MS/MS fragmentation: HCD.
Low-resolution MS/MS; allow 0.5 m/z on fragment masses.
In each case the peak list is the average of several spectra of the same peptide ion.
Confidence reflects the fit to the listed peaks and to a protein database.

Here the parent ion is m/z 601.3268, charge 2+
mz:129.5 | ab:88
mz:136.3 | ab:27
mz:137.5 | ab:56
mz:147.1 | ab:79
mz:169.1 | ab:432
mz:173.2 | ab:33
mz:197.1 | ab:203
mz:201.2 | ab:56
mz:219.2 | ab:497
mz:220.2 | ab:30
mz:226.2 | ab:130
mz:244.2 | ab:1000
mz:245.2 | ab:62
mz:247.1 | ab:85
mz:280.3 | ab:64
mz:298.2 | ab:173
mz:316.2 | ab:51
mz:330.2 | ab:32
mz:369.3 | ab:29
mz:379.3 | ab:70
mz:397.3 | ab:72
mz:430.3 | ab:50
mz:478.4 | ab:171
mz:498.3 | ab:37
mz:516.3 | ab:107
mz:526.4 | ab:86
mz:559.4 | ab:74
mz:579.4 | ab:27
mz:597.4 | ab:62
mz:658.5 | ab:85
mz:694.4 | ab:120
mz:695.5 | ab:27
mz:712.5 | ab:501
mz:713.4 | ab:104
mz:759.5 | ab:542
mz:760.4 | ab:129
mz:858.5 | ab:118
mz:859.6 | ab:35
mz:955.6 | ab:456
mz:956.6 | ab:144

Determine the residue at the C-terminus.
Lysine [K].

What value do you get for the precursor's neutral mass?
1200.639 Da, calculated as (m/z − 1.00728) × 2.

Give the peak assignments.
147.1 [y1 +K]; 244.2 [y2 +P]; 430.3 [y4 +AD]; 559.4 [y5 +E]; 280.3 [y5++]; 658.5 [y6 +V]; 759.5 [y7 +T]; 858.5 [y8 +V]; 955.6 [y9 +P]; 478.4 [y9++]; 247.1 [b2 +FV]; 226.2 [y2-H2O]; 526.4 [b5-H2O]; 219.2 [a2]; 316.2 [a3]; 760.4 [y7 13C]; 859.6 [y8 13C]; 956.6 [y9 13C]

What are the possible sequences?
FVPVTVEADPK
Est. probability: 99%

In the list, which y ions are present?
y1, y2, y4, y5, y6, y7, y8 and y9.

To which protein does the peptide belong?
DIMBOA UDP-glucosyltransferase BX9 (BX9, B4G072), residues 61 to 71.

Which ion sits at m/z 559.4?
m/z 559.4 = y5; the last 5 residues (EADPK), charge 1+.

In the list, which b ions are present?
b2.